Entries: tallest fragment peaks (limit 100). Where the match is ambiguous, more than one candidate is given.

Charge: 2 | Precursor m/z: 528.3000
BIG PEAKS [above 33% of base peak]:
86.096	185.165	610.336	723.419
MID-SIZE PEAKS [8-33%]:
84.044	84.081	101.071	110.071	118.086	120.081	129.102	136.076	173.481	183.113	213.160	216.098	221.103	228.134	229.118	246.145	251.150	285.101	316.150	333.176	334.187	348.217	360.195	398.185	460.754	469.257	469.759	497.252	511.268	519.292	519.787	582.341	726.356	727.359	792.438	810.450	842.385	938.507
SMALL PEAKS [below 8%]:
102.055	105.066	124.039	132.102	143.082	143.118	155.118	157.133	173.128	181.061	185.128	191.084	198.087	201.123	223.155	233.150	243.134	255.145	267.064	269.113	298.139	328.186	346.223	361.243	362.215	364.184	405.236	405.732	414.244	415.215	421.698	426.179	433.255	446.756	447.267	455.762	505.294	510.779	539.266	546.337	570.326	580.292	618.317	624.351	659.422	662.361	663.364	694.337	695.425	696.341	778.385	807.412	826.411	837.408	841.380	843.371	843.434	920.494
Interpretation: VIM(ox)HLLSQV - 0.99
Monoisotopic mass: 1054.5845 Da; Mass error: +0.9 ppm; Intensity explained: 67%; Cleavages seen: 7 of 8; Protein match: Oxysterol-binding protein-related protein 9 (OSBPL9, Q96SU4); Organism: Homo sapiens; Residues the ladder does not order: V1-I2
Fragment assignments: [(84.044, "Q-NH3 immonium"), (86.096, "L/I immonium"), (101.071, "Q immonium"), (110.071, "H immonium"), (118.086, "y1"), (173.128, "internal LS-CO"), (183.113, "internal LS-H2O"), (185.165, "a2"), (198.087, "internal SQ-H2O"), (201.123, "internal LS"), (213.160, "b2"), (216.098, "internal SQ"), (223.155, "internal HL-CO"), (228.134, "y2-H2O"), (229.118, "y2-NH3"), (246.145, "y2"), (251.150, "internal HL"), (285.101, "internal M(ox)H"), (316.150, "y3-NH3"), (333.176, "y3"), (360.195, "b3"), (362.215, "b6++"), (398.185, "internal IM(ox)H"), (405.732, "b7++"), (433.255, "b4-CH4SO"), (460.754, "b8-H2O++"), (469.257, "a4"), (469.759, "b8++"), (497.252, "b4"), (511.268, "internal IM(ox)HL"), (519.292, "precursor-H2O++"), (519.787, "precursor-NH3++"), (546.337, "b5-CH4SO"), (582.341, "a5"), (610.336, "b5"), (659.422, "b6-CH4SO"), (695.425, "a6"), (723.419, "b6"), (792.438, "b7-H2O"), (810.450, "b7"), (826.411, "y7-NH3"), (843.434, "y7"), (920.494, "b8-H2O"), (938.507, "b8")]

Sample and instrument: Species sampled: Homo sapiens. Sample conditions: run type: fraction series; strain: SK-N-MC expressing HLA-A*02:01; material: cells; health: Ewing sarcoma; treatment: interferon gamma; dose: 100 IU/mL; time: 24 h; extract: HLA class I peptides (bb7.2 immunoprecipitation); fraction: 6. Digestion enzyme: none used. The spectra come from Orbitrap Fusion, and fragmentation was by HCD.